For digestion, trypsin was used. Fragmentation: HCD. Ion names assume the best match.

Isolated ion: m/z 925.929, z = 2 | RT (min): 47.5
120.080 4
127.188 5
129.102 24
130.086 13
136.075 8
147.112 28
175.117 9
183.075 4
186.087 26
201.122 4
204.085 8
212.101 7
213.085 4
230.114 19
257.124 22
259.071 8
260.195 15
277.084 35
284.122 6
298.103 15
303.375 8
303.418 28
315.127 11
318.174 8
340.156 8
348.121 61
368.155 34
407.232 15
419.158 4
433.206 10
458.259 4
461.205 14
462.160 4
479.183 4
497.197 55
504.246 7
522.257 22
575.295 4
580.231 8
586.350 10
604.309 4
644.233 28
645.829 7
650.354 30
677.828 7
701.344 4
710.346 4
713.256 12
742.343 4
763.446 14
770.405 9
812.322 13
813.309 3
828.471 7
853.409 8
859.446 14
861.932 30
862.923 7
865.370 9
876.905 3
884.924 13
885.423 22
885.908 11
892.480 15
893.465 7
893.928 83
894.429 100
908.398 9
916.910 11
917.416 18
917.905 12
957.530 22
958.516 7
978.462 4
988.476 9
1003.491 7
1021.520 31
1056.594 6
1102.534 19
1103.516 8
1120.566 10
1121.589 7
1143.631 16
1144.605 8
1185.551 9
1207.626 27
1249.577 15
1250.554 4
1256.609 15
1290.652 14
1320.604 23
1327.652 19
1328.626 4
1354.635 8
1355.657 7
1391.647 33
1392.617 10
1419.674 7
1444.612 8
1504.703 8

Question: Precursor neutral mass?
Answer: (m/z − 1.00728) × 2 = 1849.843 Da.

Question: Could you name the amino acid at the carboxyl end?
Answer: K (lysine).

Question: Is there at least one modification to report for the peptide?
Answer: Yes, it has cyclisation to pyroglutamate on the N-terminus, oxidation on M6 and oxidation on M14.

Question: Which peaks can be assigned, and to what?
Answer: 129.102 = y1-H2O | 130.086 = y1-NH3 | 147.112 = y1 | 183.075 = b2 | 212.101 = a3 | 257.124 = internal-AGQ | 260.195 = y2 | 315.127 = internal-GQE | 368.155 = b4 | 407.232 = y3 | 458.259 = y4-CH4SO | 462.160 = internal-GQEM[Oxidation] | 479.183 = b5-H2O | 497.197 = b5 | 504.246 = y4-H2O | 522.257 = y4 | 580.231 = b6-CH4SO | 586.350 = y5-CH4SO | 604.309 = y10^2 | 644.233 = b6 | 645.829 = y11-CH4SO^2 | 650.354 = y5 | 677.828 = y11^2 | 713.256 = b7-H2O | 742.343 = y12^2 | 763.446 = y6 | 812.322 = b8-H2O | 813.309 = b8-NH3 | 892.480 = y7 | 893.928 = prec-CH4SO^2 | 894.429 = prec-CH4SO^2+i | 916.910 = prec-H2O^2 | 917.416 = prec-NH3^2 | 1021.520 = y8 | 1056.594 = y9-CH4SO | 1207.626 = y10 | 1290.652 = y11-CH4SO | 1354.635 = y11 | 1444.612 = b13

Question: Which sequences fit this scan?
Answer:
  [Gln->pyro-Glu]-QAGQEM[Oxidation]SVEEIKDM[Oxidation]IK, probability 99%

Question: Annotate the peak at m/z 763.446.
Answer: m/z 763.446 corresponds to y6, i.e. the last 6 residues (IKDMIK), charge 1+.

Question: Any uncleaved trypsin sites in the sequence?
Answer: 1, namely after K12.